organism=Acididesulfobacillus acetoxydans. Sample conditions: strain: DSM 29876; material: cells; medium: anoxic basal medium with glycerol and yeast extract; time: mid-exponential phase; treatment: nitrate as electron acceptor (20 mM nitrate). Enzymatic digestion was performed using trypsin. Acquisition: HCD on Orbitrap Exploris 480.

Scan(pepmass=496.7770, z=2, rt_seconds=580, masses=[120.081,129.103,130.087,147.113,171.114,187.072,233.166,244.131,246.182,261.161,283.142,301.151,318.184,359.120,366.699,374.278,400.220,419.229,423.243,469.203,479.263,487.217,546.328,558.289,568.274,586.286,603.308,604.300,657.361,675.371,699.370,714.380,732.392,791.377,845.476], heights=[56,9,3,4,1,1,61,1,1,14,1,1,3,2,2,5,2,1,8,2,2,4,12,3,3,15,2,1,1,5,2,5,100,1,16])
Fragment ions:
y7	732.392
a2	233.166
immonium F	120.081
y8	845.476
b2	261.161
y5	546.328
y1-H2O	129.103
y8++	423.243
y7-H2O	714.380
y6	675.371
y3	374.278
y1	147.113
b3	318.184
y1-NH3	130.087
y7++	366.699
int. GEGD	359.120
int. GDKV	400.220
y2	246.182
int. GE	187.072
int. GDK	301.151
y6-H2O	657.361
int. DK	244.131
int. LG	171.114
Suggested sequence: FLGEGDKVK [very high]
Calculated mass: 991.5338 Da | Precursor error: +5.6 ppm | Matched intensity: 89% | Bonds covered: 7 of 8 | Organism: Acididesulfobacillus acetoxydans | Residues whose order the peaks leave open: G5-D6